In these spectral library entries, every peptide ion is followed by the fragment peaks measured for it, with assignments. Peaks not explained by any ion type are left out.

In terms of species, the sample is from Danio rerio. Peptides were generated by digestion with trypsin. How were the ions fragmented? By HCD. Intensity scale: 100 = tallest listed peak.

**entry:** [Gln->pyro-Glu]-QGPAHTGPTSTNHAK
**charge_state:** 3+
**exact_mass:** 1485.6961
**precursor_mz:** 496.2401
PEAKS
1) 632.281	100 <b7>
2) 657.334	55 <y6>
3) 218.150	52 <y2>
4) 614.269	36 <b7-H2O>
5) 758.380	31 <y7>
6) 474.210	26 <b5>
7) 570.302	23 <y5>
8) 575.258	21 <b6>
9) 446.216	18 <a5>
10) 266.114	18 <b3>
11) 469.253	16 <y4>
12) 355.211	16 <y3>
13) 209.104	16 <internal-AH>
14) 279.128	12 <b6-H2O(2+)>
15) 159.077	12 <internal-TG>
16) 307.639	11 <b7-H2O(2+)>
17) 338.183	10 <y3-NH3>
18) 557.249	10 <b6-H2O>
19) 200.140	9 <y2-H2O>
20) 812.372	9 <b9-H2O>
21) 239.115	9 <internal-HT>
22) 252.110	9 <internal-NH>
23) 604.286	8 <a7>
24) 296.137	8 <internal-HTG>
25) 490.238	7 <precursor-H2O(3+)>
26) 452.227	7 <y4-NH3>
27) 171.114	7 <internal-PT-CO>
28) 440.191	7 <internal-STNH>
29) 741.361	7 <y7-NH3>
30) 640.307	7 <y6-NH3>
31) 353.158	6 <internal-TNH>
32) 285.654	6 <y5(2+)>
33) 740.371	6 <y7-H2O>
34) 566.780	6 <y11-H2O(2+)>
35) 323.147	6 <internal-NHA>
36) 169.062	5 <b2>
37) 428.220	5 <y8(2+)>
38) 406.689	5 <b9-H2O(2+)>
39) 424.193	5 <internal-TNHA>
40) 639.326	5 <y6-H2O>
41) 155.082	5 <internal-GP>
42) 415.696	4 <b9(2+)>
43) 547.261	4 <a6>
44) 211.120	4 <internal-HT-CO>
45) 181.109	4 <internal-AH-CO>
46) 1114.499	4 <b12-H2O>
47) 553.276	4 <y5-NH3>
48) 199.108	4 <internal-PT>
How sure: 99%

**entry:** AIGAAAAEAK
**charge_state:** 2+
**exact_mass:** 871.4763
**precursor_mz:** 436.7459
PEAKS
1) 157.134	100 <a2>
2) 688.364	70 <y8>
3) 185.129	19 <b2>
4) 129.103	15 <y1-H2O>
5) 147.113	13 <y1>
6) 218.151	11 <y2>
7) 560.305	11 <y6>
8) 130.087	10 <y1-NH3>
9) 242.151	10 <b3>
10) 271.141	9 <internal-GAAA>
11) 489.268	8 <y5>
12) 115.087	8 <internal-AA-CO>
13) 418.230	8 <y4>
14) 347.194	7 <y3>
15) 143.082	6 <internal-AA>
16) 329.183	6 <y3-H2O>
17) 631.343	6 <y7>
18) 200.103	6 <internal-GAA>
19) 102.055	6 <E immonium>
20) 272.125	4 <internal-AAE>
21) 129.066	3 <internal-GA>
22) 101.071	3 <internal-GA-CO>
23) 201.088	3 <internal-AE>
24) 171.113	2 <internal-IG>
25) 214.119	2 <internal-AAA>
26) 343.161	2 <internal-AAAE>
27) 200.140	2 <y2-H2O>
How sure: 99%

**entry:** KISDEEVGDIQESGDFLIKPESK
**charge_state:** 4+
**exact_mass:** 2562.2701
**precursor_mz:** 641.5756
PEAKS
1) 973.449	100 <b9>
2) 460.241	83 <y4>
3) 702.333	72 <b6>
4) 588.336	56 <y5>
5) 730.872	43 <y13-NH3(2+)>
6) 234.145	42 <y2>
7) 701.421	36 <y6>
8) 610.831	32 <y11(2+)>
9) 675.351	24 <y12(2+)>
10) 730.378	21 <y13-H2O(2+)>
11) 801.402	21 <b7>
12) 814.506	20 <y7>
13) 201.124	18 <internal-IS>
14) 260.088	16 <internal-SGD>
15) 1220.652	15 <y11>
16) 573.288	15 <b5>
17) 666.349	15 <y12-H2O(2+)>
18) 961.573	15 <y8>
19) 1086.533	14 <b10>
20) 567.316	12 <y10(2+)>
21) 739.885	12 <y13(2+)+i>
22) 674.334	12 <a6>
23) 461.153	12 <internal-SDEE>
24) 258.109	11 <internal-QE>
25) 272.125	11 <internal-VGD>
26) 481.289	11 <y8(2+)>
27) 444.247	11 <b4>
28) 739.384	10 <y13(2+)>
29) 442.230	10 <y4-H2O>
30) 242.187	10 <b2>
31) 858.427	8 <b8>
32) 570.328	8 <y5-H2O>
33) 955.441	8 <b9-H2O>
34) 1133.620	8 <y10>
35) 773.407	8 <a7>
36) 242.151	7 <internal-IQ>
37) 684.319	7 <b6-H2O>
38) 230.114	7 <internal-QE-CO>
39) 407.157	6 <internal-SGDF>
40) 1349.695	6 <y12>
41) 538.804	6 <y9(2+)>
42) 555.277	6 <b5-H2O>
43) 216.135	6 <y2-H2O>
44) 217.082	5 <internal-ES>
45) 227.103	5 <internal-PE>
46) 314.136	5 <internal-PES>
47) 240.099	5 <internal-QE-H2O>
48) 183.114	4 <internal-IS-H2O>
49) 355.199	4 <internal-KPE>
50) 363.188	4 <y3>
51) 199.108	4 <internal-PE-CO>
52) 286.141	4 <internal-EVG>
53) 332.110	4 <internal-SDE>
54) 357.178	4 <internal-DIQ>
55) 320.125	4 <internal-GDF>
56) 433.210	4 <internal-GDFL>
57) 881.948	4 <y16(2+)>
58) 329.220	4 <b3>
59) 345.179	3 <y3-H2O>
60) 261.160	3 <internal-FL>
61) 407.756	3 <y7(2+)>
62) 374.121	3 <internal-DEE>
63) 229.119	3 <internal-EV>
How sure: 99%

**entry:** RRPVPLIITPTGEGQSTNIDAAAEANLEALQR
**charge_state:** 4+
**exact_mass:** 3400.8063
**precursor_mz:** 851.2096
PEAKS
1) 616.343	100 <y5>
2) 843.472	92 <y7>
3) 1073.588	91 <b20(2+)>
4) 1145.125	87 <b22(2+)+i>
5) 914.508	78 <y8>
6) 487.300	70 <y4>
7) 959.531	69 <b18(2+)>
8) 1109.106	57 <b21(2+)>
9) 808.971	56 <b15(2+)+i>
10) 1043.552	55 <y9>
11) 1114.588	55 <y10>
12) 1180.645	54 <b23(2+)+i>
13) 1144.625	54 <b22(2+)>
14) 1245.166	50 <b24(2+)+i>
15) 808.470	49 <b15(2+)>
16) 523.846	47 <b9(2+)>
17) 1337.707	46 <b26(2+)+i>
18) 473.322	39 <b8(2+)>
19) 729.429	39 <y6>
20) 715.929	36 <b13(2+)>
21) 678.052	33 <b19(3+)+i>
22) 1180.145	33 <b23(2+)>
23) 1244.667	30 <b24(2+)>
24) 416.781	25 <b7(2+)>
25) 1337.207	24 <b26(2+)>
26) 1371.688	24 <y13>
27) 903.012	24 <b17(2+)+i>
28) 416.262	22 <y3>
29) 303.179	22 <y2>
30) 677.720	21 <b19(3+)>
31) 1280.688	19 <b25(2+)+i>
32) 894.006	16 <b17-H2O(2+)+i>
33) 1256.668	15 <y12>
34) 1097.564	14 <y10-NH3>
35) 1026.528	14 <y9-NH3>
36) 744.940	14 <b14(2+)+i>
37) 902.509	14 <b17(2+)>
38) 744.440	13 <b14(2+)>
39) 623.401	12 <b11(2+)+i>
40) 897.488	12 <y8-NH3>
41) 651.409	11 <b12(2+)>
42) 893.505	10 <b17-H2O(2+)>
43) 1280.185	9 <b25(2+)>
44) 243.134	9 <internal-LE>
45) 842.987	9 <b16-H2O(2+)>
46) 1136.108	9 <b22-NH3(2+)>
47) 622.897	9 <b11(2+)>
48) 929.503	9 <b27(3+)>
49) 1016.066	8 <b19(2+)>
50) 951.018	8 <b18-NH3(2+)>
51) 1168.594	7 <y11-NH3>
52) 598.330	7 <y5-H2O>
53) 343.160	7 <internal-NID>
54) 1354.655	7 <y13-NH3>
55) 360.237	7 <b6(2+)>
56) 1065.077	7 <b20-NH3(2+)>
57) 258.108	7 <internal-DAA>
58) 272.124	6 <internal-AAE>
How sure: 99%